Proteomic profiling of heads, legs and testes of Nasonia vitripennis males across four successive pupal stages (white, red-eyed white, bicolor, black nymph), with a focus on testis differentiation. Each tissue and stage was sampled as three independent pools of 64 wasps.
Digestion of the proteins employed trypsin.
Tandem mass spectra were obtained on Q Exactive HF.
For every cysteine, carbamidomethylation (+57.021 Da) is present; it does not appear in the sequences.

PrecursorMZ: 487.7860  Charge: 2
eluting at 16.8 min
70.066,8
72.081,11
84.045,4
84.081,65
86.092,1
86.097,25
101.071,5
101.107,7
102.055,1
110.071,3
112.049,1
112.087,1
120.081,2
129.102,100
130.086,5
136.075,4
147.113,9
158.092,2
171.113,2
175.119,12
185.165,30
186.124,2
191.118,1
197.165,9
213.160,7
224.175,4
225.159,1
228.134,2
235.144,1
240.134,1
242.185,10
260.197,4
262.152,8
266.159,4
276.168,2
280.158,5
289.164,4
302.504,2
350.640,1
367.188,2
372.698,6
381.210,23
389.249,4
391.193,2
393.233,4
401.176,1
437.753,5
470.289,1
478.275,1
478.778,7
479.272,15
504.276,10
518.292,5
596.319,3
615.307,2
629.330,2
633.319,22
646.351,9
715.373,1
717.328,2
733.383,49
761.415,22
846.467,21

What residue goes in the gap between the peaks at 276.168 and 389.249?
They sit 113.081 apart, and that matches leucine or isoleucine (L/I) (residue mass 113.084).

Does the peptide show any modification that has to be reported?
Negative.

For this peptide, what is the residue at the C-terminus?
R (arginine).

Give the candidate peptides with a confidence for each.
KLSQELTR - very high, 99%

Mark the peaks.
Imm-E-H2O at 84.045, Imm-K-NH3 at 84.081, Imm-L/I at 86.097, Imm-Q at 101.071, a1 at 101.107, Imm-E at 102.055, Imm-R-NH3 at 112.087, y1-NH3 at 158.092, y1 at 175.119, b2-H2O at 224.175, b2-NH3 at 225.159, b2 at 242.185, y2 at 276.168, y3 at 389.249, precursor-H2O^2 at 478.778, precursor-NH3^2 at 479.272, y4 at 518.292, y5-NH3 at 629.330, y5 at 646.351, y6-H2O at 715.373, y6 at 733.383, y7 at 846.467

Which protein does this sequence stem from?
Glycine--tRNA ligase (100123216, A0A7M7GBT4), residues 637 to 644.

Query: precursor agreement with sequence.
The mass error is +1.8 ppm, as the calculated m/z is 487.7851.